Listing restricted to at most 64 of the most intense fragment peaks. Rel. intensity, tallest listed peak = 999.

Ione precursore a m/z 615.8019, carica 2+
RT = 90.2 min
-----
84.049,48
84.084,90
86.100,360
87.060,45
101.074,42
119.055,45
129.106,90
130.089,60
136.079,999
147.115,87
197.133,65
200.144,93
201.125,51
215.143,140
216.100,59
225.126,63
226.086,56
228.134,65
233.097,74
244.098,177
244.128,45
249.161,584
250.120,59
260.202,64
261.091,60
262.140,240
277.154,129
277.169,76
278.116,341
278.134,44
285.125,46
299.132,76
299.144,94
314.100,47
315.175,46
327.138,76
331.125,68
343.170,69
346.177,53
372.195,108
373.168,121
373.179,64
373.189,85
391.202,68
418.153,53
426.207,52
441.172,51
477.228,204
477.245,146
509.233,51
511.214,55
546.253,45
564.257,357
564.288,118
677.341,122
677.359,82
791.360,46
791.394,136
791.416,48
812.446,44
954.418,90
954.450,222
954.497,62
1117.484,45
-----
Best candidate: LYYNLSSQDK
Estimated confidence: 99%
Mods: none; Formula: C55H83N13O19; Calculated monoisotopic mass: 1229.5928 Da; Error: -2.9 ppm; Backbone bonds with an ion: 7 of 9; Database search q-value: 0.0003; Measured neutral mass: 1229.589 Da
Identified fragments: {"147.115": "y1", "262.140": "y2", "477.228": "y4", "564.257": "y5", "677.341": "y6", "791.394": "y7", "954.450": "y8", "277.154": "b2", "244.128": "y2-H2O", "372.195": "y3-H2O", "373.168": "y3-NH3", "546.253": "y5-H2O", "249.161": "a2", "331.125": "SQD internal", "418.153": "SSQD internal"}

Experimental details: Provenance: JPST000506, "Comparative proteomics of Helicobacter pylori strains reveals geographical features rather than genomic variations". The peptides result from digestion with trypsin.